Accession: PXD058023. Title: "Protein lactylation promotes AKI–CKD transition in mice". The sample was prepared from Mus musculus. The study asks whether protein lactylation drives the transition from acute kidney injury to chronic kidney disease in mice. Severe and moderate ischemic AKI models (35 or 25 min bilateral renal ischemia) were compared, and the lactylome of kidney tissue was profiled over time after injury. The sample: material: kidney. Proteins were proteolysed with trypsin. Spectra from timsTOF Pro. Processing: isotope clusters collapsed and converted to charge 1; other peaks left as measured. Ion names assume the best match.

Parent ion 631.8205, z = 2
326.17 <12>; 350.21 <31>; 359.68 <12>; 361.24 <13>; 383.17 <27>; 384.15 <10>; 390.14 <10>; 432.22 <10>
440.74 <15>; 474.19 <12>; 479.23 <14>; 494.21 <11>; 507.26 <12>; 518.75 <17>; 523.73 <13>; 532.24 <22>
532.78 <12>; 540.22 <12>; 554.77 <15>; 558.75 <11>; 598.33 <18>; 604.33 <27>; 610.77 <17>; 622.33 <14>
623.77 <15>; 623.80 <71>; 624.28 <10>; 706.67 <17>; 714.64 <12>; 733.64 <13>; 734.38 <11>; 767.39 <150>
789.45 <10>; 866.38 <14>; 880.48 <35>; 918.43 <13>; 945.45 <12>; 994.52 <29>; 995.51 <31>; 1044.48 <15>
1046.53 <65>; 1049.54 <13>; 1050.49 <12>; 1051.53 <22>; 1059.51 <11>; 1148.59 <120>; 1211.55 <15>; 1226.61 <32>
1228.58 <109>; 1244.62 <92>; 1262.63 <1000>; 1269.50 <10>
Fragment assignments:
383.17	b4
440.74	y7(2+)
479.23	b5-NH3
604.33	y5
767.39	y6
880.48	y7
994.52	y8
1051.53	y9
1059.51	b9
1148.59	y10
1262.63	precursor
Best hit: NPGNLYDK(+86.04)AGK - medium, 75% or NPGNLYDKAGK(+86.04) - very low, 10%
Positional isomers that this scan does not fully resolve.
Organism: Mus musculus | Neutral mass: 1261.626 Da